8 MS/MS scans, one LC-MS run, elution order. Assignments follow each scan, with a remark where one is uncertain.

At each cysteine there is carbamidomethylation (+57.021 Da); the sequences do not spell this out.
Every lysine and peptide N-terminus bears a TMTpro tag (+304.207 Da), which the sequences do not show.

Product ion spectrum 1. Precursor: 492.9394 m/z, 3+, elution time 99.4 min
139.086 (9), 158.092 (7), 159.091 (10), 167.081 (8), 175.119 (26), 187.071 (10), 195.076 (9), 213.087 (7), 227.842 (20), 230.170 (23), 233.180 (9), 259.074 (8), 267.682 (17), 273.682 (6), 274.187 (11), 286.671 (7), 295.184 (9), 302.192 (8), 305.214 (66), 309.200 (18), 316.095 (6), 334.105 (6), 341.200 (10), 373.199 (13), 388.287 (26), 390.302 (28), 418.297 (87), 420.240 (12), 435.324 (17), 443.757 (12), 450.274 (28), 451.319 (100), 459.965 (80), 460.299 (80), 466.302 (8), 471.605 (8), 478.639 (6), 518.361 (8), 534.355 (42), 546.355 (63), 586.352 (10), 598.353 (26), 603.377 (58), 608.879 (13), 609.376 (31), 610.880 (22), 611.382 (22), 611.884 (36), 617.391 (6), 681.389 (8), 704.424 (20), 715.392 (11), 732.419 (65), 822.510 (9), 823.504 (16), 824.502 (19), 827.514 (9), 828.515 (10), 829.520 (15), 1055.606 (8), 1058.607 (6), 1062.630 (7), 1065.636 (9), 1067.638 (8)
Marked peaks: 305.214 -> whole tag, 316.095 -> int(GEM(ox)-H2O), 334.105 -> int(GEM(ox)), 341.200 -> y3-CH4SO++, 373.199 -> y3++, 390.302 -> a1+, 418.297 -> b1+, 451.319 -> y1+, 471.605 -> parent-CH4SO+++, 518.361 -> a2+, 534.355 -> y2-CH4SO+, 546.355 -> b2+, 586.352 -> b3-NH3+, 598.353 -> y2+, 603.377 -> b3+, 681.389 -> y3-CH4SO+, 704.424 -> a4+, 715.392 -> b4-NH3+, 732.419 -> b4+
Peptide: LQGEM(ox)M(ox)K
Confidence: confident
Lower-ranked matches: none close
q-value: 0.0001; Order taken from the database: none

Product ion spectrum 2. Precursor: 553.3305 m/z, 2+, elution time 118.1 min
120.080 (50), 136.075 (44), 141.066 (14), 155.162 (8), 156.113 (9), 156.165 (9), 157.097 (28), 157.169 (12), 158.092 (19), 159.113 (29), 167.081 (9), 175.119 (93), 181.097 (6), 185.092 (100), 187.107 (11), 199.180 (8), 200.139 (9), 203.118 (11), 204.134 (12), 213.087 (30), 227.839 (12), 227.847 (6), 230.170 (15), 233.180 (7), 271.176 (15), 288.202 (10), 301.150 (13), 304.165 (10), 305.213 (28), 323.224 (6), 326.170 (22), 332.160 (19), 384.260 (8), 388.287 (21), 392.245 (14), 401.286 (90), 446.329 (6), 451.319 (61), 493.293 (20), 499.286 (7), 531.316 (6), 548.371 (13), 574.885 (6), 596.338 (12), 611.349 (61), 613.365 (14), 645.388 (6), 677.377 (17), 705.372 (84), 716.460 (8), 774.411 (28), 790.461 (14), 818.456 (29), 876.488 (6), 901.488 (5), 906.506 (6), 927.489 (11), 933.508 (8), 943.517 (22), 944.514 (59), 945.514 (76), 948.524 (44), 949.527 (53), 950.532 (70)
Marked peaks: 158.092 -> y1-NH3+, 175.119 -> y1+, 271.176 -> y2-NH3+, 288.202 -> y2+, 305.213 -> whole tag, 326.170 -> int(PDL), 384.260 -> y3-NH3+, 392.245 -> b1+, 401.286 -> y3+, 493.293 -> b2+, 499.286 -> y4-NH3+, 596.338 -> y5-NH3+, 613.365 -> y5+, 677.377 -> a4+, 705.372 -> b4+, 790.461 -> a5+, 818.456 -> b5+
Peptide: STPDLLR
Confidence: confident
Lower-ranked matches: none close
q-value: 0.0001; Order taken from the database: P3-D4

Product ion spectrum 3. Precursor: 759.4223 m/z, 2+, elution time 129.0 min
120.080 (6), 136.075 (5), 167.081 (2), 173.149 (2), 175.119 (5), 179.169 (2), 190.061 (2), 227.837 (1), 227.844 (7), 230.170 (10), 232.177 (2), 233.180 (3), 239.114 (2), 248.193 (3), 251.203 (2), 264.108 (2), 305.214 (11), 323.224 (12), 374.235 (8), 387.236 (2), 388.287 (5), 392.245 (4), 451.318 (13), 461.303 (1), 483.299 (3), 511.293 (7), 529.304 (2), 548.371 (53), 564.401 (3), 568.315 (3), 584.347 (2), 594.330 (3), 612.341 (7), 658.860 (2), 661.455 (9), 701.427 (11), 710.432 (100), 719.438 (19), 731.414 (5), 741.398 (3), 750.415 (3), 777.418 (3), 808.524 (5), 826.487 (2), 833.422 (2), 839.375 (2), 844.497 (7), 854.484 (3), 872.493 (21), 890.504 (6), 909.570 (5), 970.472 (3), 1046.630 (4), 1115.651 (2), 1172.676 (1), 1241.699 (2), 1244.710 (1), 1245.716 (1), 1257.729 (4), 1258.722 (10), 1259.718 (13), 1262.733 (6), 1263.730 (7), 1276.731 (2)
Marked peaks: 120.080 -> imm(F), 239.114 -> int(HT), 305.214 -> whole tag, 451.318 -> y1+, 511.293 -> b2-H3PO4+, 548.371 -> y2+, 612.341 -> b3-H3PO4+, 661.455 -> y3+, 710.432 -> parent-H3PO4++, 750.415 -> parent-H2O++, 808.524 -> y4+, 839.375 -> b4-H2O+, 872.493 -> b5-H3PO4+, 909.570 -> y5+, 970.472 -> b5+, 1046.630 -> y6+
Peptide: S(ph)HTFLPK
Confidence: fairly confident
Lower-ranked matches: SHT(ph)FLPK - doubtful
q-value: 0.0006; Order taken from the database: none

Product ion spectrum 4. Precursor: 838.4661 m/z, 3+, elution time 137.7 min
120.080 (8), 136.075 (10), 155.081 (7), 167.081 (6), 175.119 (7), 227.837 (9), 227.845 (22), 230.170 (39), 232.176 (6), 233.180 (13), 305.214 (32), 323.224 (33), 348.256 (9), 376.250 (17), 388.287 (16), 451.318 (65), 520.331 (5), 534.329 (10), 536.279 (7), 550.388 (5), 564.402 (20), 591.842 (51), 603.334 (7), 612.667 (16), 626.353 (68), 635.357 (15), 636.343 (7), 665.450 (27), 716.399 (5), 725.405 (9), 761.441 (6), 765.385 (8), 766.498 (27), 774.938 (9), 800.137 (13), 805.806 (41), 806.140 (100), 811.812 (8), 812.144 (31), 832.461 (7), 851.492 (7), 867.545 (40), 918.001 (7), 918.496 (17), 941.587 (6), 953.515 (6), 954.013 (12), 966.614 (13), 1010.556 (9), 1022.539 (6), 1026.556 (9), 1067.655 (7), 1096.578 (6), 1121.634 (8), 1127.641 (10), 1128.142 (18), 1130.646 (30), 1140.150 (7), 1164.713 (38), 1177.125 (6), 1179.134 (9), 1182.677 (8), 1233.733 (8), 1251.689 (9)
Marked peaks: 305.214 -> whole tag, 348.256 -> a1+, 376.250 -> b1+, 451.318 -> y1+, 534.329 -> b4++, 536.279 -> b2+, 564.402 -> y2+, 591.842 -> b5++, 626.353 -> b6-H3PO4++, 665.450 -> y3+, 725.405 -> b8-H3PO4++, 765.385 -> b8-H2O++, 766.498 -> y4+, 774.938 -> b9-H3PO4++, 805.806 -> parent-H3PO4+++, 806.140 -> parent-H3PO4+++ 13C, 832.461 -> parent-H2O+++, 867.545 -> y5+, 966.614 -> y6+, 1067.655 -> b4+, 1164.713 -> y8+, 1182.677 -> b5+, 1233.733 -> y9-H3PO4+, 1251.689 -> b6-H3PO4+
Peptide: ACKVDS(ph)PTVTTTLK
Confidence: fairly confident
Lower-ranked matches: none close
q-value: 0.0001; Order taken from the database: K3-V4, P7-T8

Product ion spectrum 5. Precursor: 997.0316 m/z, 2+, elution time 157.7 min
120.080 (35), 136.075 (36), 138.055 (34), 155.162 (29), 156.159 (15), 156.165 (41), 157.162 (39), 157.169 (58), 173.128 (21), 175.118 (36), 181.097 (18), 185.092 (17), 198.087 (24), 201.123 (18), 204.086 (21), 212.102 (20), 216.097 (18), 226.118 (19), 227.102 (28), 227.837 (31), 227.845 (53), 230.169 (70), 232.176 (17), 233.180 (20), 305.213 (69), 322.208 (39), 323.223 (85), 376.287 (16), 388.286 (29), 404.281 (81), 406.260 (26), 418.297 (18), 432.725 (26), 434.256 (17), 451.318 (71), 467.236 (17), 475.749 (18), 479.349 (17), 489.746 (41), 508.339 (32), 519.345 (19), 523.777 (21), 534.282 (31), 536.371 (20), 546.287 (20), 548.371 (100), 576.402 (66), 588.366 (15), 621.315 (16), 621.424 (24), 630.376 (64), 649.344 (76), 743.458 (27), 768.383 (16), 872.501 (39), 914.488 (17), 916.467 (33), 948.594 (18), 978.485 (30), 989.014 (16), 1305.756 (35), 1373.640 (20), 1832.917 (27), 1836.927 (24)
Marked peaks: 120.080 -> imm(F), 305.213 -> whole tag, 451.318 -> y1+, 508.339 -> y2+, 534.282 -> b2+, 621.315 -> b3+, 621.424 -> y3+, 768.383 -> b4+
Peptide: NDSFTTCIELGK
Confidence: fairly confident
Lower-ranked matches: none close
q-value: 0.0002; Order taken from the database: N1-D2, T5-E9

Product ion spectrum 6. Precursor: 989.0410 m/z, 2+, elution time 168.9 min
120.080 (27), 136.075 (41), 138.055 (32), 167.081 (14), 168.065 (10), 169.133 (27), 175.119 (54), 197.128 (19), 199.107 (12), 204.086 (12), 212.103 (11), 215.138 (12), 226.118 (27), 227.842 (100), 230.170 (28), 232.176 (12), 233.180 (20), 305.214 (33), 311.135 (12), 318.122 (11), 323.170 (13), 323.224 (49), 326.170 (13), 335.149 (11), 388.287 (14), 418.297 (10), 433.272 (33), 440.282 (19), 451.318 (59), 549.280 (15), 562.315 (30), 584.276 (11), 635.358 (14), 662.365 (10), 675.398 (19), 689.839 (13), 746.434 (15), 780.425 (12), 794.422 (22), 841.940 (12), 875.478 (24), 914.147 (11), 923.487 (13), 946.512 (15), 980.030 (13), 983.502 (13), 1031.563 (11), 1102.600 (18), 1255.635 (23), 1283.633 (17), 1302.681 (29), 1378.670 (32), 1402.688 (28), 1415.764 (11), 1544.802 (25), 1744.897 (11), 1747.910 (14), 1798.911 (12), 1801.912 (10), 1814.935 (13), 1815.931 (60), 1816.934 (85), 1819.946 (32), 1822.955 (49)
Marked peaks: 175.119 -> y1+, 305.214 -> whole tag, 318.122 -> y2-NH3+, 335.149 -> y2+, 433.272 -> b1+, 549.280 -> y4+, 562.315 -> b2+, 662.365 -> y5+, 675.398 -> b3+, 746.434 -> b4+, 875.478 -> b5+, 946.512 -> b6+, 980.030 -> parent-H2O++, 1031.563 -> y8+, 1102.600 -> y9+, 1302.681 -> y11+, 1415.764 -> y12+, 1544.802 -> y13+
Peptide: QEIAEAQQLITICR
Confidence: confident
Lower-ranked matches: none close
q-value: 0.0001; Order taken from the database: Q7-L9, T11-I12

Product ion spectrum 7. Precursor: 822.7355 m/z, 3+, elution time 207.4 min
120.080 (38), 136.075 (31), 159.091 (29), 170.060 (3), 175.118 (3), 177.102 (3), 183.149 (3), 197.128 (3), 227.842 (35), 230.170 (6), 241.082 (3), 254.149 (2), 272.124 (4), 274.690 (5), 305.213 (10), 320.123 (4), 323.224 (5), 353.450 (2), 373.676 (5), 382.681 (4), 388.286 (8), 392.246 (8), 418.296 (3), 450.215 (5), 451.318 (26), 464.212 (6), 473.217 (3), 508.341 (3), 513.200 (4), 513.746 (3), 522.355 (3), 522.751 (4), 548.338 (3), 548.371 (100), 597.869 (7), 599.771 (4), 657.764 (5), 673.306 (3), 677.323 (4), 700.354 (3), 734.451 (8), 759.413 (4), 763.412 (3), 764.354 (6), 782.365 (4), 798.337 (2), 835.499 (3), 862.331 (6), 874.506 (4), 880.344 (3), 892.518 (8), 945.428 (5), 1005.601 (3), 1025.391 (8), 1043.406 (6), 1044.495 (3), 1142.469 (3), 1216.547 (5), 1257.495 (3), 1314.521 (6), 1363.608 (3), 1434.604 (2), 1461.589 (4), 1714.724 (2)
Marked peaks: 120.080 -> imm(F), 136.075 -> imm(Y), 159.091 -> imm(W), 272.124 -> int(VDG), 274.690 -> y2++, 305.213 -> whole tag, 320.123 -> int(DGF), 392.246 -> b1+, 451.318 -> y1+, 548.371 -> y2+, 734.451 -> y3+, 782.365 -> b5-H3PO4+, 835.499 -> y4+, 862.331 -> b5-H2O+, 874.506 -> y5-H2O+, 880.344 -> b5+, 892.518 -> y5+, 945.428 -> b6-H3PO4+, 1005.601 -> y6+, 1025.391 -> b6-H2O+, 1043.406 -> b6+, 1044.495 -> b7-H3PO4+, 1142.469 -> b7+, 1216.547 -> b9-H3PO4+, 1257.495 -> b8+, 1314.521 -> b9+, 1363.608 -> b10-H3PO4+, 1461.589 -> b10+, 1714.724 -> b13-H2O+
Peptide: SSS(ph)M(ox)SYVDGFIGTWPK
Confidence: tentative
Lower-ranked matches: SS(ph)SM(ox)SYVDGFIGTWPK - tentative

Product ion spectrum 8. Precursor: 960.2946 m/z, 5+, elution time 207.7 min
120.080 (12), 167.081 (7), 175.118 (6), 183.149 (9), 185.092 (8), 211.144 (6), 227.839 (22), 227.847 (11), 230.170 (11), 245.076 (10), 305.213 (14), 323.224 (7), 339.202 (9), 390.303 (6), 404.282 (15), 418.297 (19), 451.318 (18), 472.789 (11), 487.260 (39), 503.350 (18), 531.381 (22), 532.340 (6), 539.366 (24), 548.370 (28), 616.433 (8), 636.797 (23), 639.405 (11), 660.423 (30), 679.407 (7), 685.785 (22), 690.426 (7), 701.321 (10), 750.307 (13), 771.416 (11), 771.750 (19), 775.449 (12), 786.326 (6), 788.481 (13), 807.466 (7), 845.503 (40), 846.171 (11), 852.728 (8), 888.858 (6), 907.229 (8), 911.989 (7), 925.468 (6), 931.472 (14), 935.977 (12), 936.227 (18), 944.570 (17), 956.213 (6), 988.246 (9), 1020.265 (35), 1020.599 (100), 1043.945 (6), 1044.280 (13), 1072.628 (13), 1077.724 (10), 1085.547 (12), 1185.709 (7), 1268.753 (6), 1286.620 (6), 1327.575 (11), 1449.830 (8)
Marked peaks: 305.213 -> whole tag, 339.202 -> int(PLQ), 390.303 -> a1+, 418.297 -> b1+, 451.318 -> y1+, 531.381 -> b2+, 539.366 -> y4++, 548.370 -> y2+, 639.405 -> y6++, 660.423 -> b3+, 775.449 -> b4+, 846.171 -> y18+++, 888.858 -> y19+++, 944.570 -> y12++, 1020.265 -> y23+++, 1020.599 -> y23+++ 13C, 1043.945 -> y24+++, 1044.280 -> y24+++ 13C, 1077.724 -> y4+, 1268.753 -> y18++
Peptide: LLEDS(ph)DS(ph)EDEAAPSPLQPALRPNPTAILDEAPKPK
Confidence: tentative
Lower-ranked matches: LLEDS(ph)DSEDEAAPS(ph)PLQPALRPNPTAILDEAPKPK - doubtful; LLEDSDS(ph)EDEAAPS(ph)PLQPALRPNPTAILDEAPKPK - doubtful

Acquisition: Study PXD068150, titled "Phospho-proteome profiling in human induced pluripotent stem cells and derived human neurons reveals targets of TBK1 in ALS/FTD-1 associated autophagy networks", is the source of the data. Species of origin: Homo sapiens. The sample: method: TMTpro 18-plex, Orbitrap HCD MS2. Digestion was done with trypsin. Fragmentation technique: HCD.